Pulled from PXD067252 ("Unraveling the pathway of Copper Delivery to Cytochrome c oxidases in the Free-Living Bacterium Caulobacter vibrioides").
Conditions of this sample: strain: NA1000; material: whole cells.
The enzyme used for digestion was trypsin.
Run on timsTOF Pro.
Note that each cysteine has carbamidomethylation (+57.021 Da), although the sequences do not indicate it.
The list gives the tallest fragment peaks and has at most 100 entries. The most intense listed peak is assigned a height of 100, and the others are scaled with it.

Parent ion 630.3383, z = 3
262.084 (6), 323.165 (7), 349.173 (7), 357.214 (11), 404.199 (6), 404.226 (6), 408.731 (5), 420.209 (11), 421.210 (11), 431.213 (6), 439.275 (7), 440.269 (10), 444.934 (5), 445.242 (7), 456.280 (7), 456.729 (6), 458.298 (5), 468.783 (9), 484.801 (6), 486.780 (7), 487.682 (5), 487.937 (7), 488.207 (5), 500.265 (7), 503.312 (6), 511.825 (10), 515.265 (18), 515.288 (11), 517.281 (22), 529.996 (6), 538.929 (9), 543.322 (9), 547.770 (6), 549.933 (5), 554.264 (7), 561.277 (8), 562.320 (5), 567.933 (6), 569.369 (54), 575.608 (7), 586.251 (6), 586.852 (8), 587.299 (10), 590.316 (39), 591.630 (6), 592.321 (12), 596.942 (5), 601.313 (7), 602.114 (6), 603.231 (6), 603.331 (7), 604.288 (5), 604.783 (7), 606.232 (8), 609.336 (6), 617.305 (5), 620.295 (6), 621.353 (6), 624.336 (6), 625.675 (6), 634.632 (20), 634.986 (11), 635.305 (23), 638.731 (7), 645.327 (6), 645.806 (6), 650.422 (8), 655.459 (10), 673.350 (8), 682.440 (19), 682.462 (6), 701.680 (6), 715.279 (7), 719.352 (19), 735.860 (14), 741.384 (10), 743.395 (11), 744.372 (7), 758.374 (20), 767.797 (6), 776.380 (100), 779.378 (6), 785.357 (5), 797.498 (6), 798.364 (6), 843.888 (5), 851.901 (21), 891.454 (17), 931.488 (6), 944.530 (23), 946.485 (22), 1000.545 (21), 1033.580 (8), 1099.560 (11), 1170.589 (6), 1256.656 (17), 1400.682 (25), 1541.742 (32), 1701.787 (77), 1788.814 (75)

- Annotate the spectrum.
  m/z 349.17: y3
m/z 357.21: b3
m/z 420.21: y4
m/z 445.24: y9²⁺
m/z 456.28: internal DKIV
m/z 569.37: b5
m/z 590.32: y6
m/z 604.29: y12²⁺
m/z 624.34: prec-H2O³⁺
m/z 682.44: b6
m/z 719.35: y7
m/z 758.37: y8-H2O
m/z 776.38: y8
m/z 946.49: y10
m/z 1000.55: b9
m/z 1256.66: y13-CH4SO

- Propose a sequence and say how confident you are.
  LDKIVLNM[Oxidation]GIGEAVADSK - 0.99

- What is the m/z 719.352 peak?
  The annotation at m/z 719.352 is y7, which stands for the last 7 residues (EAVADSK), charge 1+.